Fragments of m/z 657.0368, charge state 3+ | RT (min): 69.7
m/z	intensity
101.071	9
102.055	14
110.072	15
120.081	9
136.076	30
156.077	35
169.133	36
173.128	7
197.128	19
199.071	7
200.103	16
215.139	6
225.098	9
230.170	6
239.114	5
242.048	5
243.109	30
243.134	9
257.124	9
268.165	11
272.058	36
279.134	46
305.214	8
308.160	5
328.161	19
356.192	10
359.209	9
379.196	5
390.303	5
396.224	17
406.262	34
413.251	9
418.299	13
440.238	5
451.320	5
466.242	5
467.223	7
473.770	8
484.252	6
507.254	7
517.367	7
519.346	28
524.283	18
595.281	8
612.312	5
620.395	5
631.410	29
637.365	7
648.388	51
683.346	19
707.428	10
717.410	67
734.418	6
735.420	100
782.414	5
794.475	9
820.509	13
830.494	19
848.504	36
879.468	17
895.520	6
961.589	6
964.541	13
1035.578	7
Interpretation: [TMTpro]-TIESILEPVAQQISH
Match probability: 99%
Precursor error: +1.7 ppm
Backbone bonds with an ion: 14 of 14
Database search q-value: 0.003
Termini: one end was not made by the enzyme
Residues whose order the peaks leave open: none
Fragment matches:
101.071	9	immonium Q
102.055	14	immonium E
110.072	15	immonium H
120.081	9	n/a
136.076	30	n/a
156.077	35	y1
169.133	36	int(PV-CO)
173.128	7	n/a
197.128	19	int(PV)
199.071	7	n/a
200.103	16	int(AQ)
215.139	6	int(IE-CO)
225.098	9	y2-H2O
230.170	6	n/a
239.114	5	n/a
242.048	5	n/a
243.109	30	y2
243.134	9	int(IE)
257.124	9	int(QQ)
268.165	11	int(PVA)
272.058	36	n/a
279.134	46	n/a
305.214	8	cleaved tag
308.160	5	n/a
328.161	19	int(AQQ)
356.192	10	y3
359.209	9	n/a
379.196	5	n/a
390.303	5	n/a
396.224	17	int(PVAQ)
406.262	34	b1
413.251	9	n/a
418.299	13	n/a
440.238	5	y8²⁺
451.320	5	n/a
466.242	5	y4-H2O
467.223	7	y4-NH3
473.770	8	n/a
484.252	6	y4
507.254	7	n/a
517.367	7	n/a
519.346	28	b2
524.283	18	int(PVAQQ)
595.281	8	y5-NH3
612.312	5	y5
620.395	5	a3
631.410	29	n/a
637.365	7	int(PVAQQI)
648.388	51	b3
683.346	19	y6
707.428	10	a4
717.410	67	b4-H2O
734.418	6	n/a
735.420	100	b4
782.414	5	y7
794.475	9	n/a
820.509	13	a5
830.494	19	b5-H2O
848.504	36	b5
879.468	17	y8
895.520	6	n/a
961.589	6	b6
964.541	13	n/a
1035.578	7	n/a

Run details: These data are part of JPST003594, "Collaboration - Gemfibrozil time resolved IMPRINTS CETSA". Species: Homo sapiens. Experimental condition: strain: PC3; fraction: 12. enzyme=trypsin. Note that the data were acquired on Q Exactive with HCD fragmentation.